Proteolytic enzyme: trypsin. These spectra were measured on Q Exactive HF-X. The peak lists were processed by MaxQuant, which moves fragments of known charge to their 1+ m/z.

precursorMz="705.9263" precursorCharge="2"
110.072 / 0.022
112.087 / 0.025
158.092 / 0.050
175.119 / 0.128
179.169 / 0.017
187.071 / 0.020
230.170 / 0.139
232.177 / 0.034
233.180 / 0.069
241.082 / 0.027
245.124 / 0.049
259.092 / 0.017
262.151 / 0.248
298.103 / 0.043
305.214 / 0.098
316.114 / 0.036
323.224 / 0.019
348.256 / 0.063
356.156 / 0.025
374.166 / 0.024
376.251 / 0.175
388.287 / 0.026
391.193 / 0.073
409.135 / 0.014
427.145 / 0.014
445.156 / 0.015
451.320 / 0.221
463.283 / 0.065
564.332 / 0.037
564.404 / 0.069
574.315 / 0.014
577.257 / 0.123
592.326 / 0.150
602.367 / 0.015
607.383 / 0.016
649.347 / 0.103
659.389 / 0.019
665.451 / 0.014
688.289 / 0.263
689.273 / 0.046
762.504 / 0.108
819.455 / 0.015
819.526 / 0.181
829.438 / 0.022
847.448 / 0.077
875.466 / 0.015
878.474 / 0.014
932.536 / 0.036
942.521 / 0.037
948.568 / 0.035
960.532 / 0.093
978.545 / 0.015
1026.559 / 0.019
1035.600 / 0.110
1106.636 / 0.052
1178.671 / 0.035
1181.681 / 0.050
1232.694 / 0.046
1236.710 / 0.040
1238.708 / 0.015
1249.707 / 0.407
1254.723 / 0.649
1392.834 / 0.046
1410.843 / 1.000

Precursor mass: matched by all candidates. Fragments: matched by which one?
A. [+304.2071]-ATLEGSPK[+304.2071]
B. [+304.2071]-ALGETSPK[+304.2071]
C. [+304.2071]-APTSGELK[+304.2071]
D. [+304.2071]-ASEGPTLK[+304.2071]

The answer is D, [+304.2071]-ASEGPTLK[+304.2071]. Series b and y, matched ions: 4 for A, 4 for B, 6 for C and 13 for D.

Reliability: almost certain
Annotation:
- 305.214: intact tag
- 348.256: a1+
- 376.251: b1+
- 451.320: y1+
- 463.283: b2+
- 564.332: a3+
- 564.404: y2+
- 574.315: b3-H2O+
- 592.326: b3+
- 649.347: b4+
- 665.451: y3+
- 762.504: y4+
- 819.455: a6+
- 819.526: y5+
- 829.438: b6-H2O+
- 847.448: b6+
- 932.536: a7+
- 942.521: b7-H2O+
- 948.568: y6+
- 960.532: b7+
- 1035.600: y7+
- 1410.843: precursor+